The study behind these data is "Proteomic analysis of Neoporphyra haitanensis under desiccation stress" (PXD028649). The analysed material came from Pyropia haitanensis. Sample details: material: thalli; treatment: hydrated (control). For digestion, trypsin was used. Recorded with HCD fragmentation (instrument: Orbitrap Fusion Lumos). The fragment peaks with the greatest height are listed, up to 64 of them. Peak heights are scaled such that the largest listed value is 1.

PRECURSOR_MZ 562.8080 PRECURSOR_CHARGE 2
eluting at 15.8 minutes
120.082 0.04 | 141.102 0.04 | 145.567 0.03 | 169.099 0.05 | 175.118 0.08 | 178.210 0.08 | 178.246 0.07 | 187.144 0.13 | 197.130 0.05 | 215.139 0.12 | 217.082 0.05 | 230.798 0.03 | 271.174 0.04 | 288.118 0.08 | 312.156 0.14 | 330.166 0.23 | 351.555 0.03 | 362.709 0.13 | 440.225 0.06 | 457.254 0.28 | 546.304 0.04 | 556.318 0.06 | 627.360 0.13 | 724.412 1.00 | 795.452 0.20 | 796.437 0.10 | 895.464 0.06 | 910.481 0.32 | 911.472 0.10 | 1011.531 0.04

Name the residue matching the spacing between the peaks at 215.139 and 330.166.
Peak-to-peak difference 115.027; matches aspartate (D), residue mass 115.027.

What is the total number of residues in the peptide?
It contains 11 residues.

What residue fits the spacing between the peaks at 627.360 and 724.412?
Here the gap is 97.052, a match for proline (P) with its residue mass of 97.053.

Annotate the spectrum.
{"175.118": "y(1)", "457.254": "y(4)", "556.318": "y(5)", "627.360": "y(6)", "724.412": "y(7)", "362.709": "y(7)++", "795.452": "y(8)", "910.481": "y(9)", "1011.531": "y(10)", "215.139": "b(2)", "330.166": "b(3)", "440.225": "y(4)-NH3", "197.130": "b(2)-H2O", "312.156": "b(3)-H2O", "187.144": "a(2)", "141.102": "internal AP-CO", "169.099": "internal AP", "217.082": "internal TD", "288.118": "internal TDA"}

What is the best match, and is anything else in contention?
LTDAPAVPNAR (99%)

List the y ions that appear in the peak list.
y1, y4, y5, y6, y7, y8, y9 and y10.

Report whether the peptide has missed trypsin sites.
No missed sites.

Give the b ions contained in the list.
b2 and b3.

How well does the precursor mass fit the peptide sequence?
The mass error is +2.6 ppm, as the calculated m/z is 562.8066.